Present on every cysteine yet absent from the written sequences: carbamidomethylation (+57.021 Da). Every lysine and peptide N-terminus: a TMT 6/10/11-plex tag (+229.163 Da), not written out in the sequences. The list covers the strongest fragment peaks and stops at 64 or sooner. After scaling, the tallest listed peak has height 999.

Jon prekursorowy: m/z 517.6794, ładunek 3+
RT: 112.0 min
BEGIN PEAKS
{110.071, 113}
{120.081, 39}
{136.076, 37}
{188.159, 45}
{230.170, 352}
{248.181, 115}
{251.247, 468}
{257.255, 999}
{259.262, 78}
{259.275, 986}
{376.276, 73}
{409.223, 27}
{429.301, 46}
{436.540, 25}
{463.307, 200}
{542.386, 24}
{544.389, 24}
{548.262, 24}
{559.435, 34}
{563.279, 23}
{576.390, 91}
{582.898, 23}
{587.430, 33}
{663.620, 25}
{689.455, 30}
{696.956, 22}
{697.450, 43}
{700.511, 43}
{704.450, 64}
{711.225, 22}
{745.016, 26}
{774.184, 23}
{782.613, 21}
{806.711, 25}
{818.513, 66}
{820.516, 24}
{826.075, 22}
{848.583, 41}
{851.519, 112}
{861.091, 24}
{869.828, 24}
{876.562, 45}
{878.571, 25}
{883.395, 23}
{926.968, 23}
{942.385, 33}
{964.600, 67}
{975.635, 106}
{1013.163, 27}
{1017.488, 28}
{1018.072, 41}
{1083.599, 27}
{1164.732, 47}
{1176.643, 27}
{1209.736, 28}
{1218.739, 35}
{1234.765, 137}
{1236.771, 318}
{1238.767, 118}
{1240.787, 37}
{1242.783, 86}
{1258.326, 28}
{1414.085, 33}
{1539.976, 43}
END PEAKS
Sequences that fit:
  KLFQISK: 90%
Modified residues: only the fixed ones
Molecular formula: C65[13C]12H130N13[15N]3O16
Theoretical neutral mass: 1550.0164 Da
Precursor error: -0.0 ppm
Explained intensity: 21%
Source protein: Uncharacterized protein (MGAL_10B014376, A0A8B6HNV5)
Protein positions: 208-214
Protein's organism: Mytilus galloprovincialis
Residues whose order the peaks leave open: none
What each peak is: y(1) (376.276), y(2) (463.307), y(3) (576.390), y(4) (704.450), y(5) (851.519), y(6) (964.600), b(1) (587.430), b(2) (700.511), b(4) (975.635), a(1) (559.435), imm F (120.081), tag ion (230.170)

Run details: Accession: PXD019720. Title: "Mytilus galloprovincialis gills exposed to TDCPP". The sample originates from Mytilus galloprovincialis. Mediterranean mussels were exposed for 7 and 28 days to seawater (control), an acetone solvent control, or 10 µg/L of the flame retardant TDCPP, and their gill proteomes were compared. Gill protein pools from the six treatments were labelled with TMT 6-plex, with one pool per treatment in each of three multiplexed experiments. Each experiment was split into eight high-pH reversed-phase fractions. The peptides come from proteins digested with trypsin. Recorded on LTQ Orbitrap Elite.